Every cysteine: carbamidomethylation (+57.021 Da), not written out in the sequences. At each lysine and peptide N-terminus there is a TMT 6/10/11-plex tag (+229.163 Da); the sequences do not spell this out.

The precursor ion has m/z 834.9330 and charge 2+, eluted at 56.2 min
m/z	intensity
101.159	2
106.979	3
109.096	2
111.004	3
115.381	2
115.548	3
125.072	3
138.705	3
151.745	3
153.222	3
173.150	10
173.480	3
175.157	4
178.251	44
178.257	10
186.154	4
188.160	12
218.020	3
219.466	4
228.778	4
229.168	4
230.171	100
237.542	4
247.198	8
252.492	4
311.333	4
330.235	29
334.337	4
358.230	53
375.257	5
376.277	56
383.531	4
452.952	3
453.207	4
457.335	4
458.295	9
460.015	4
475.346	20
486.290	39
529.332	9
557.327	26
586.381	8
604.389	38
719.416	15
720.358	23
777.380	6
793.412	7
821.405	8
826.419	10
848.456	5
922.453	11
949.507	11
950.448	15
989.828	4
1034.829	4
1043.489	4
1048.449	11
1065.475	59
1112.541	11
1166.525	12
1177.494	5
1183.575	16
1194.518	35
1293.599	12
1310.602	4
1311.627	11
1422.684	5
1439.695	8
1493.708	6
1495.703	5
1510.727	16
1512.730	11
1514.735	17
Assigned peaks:
230.17 tag ion
1065.48 b7
376.28 y1
358.23 b1
486.29 b2
604.39 y3
1194.52 b8
330.24 a1
557.33 b3
720.36 b4
475.35 y2
1183.58 y8
950.45 b6
719.42 y4
1166.53 a8
1293.60 b9
949.51 y6
1048.45 b7-NH3
1112.54 y7
922.45 a6
1311.63 y9
826.42 precursor-NH3++
529.33 a3
458.30 a2
821.41 b5
586.38 y3-H2O
793.41 a5
1177.49 b8-NH3
848.46 y5
457.34 y2-H2O
Candidates:
  QQAM[+31.9898]TEDEVK [0.90]
Mods: dioxidation on M4
Error: +4.3 ppm
Explained intensity: 72%
Backbone bonds with an ion: 9 of 9
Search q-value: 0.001
Source protein: peptidylprolyl isomerase (Dhaf_0132, B8FZB8)
Protein's organism: Desulfitobacterium hafniense
Measured neutral mass: 1667.851 Da
Residues the ladder does not order: none

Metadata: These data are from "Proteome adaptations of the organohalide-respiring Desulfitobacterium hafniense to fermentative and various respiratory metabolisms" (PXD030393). Organism(s): Desulfitobacterium hafniense DCB-2. Conditions of this sample: strain: DCB-2; material: cells; extract: OFF-Gel peptide fraction; fraction: 01. The proteins had been digested by trypsin. Note that the data were acquired on Orbitrap Fusion Lumos with HCD fragmentation.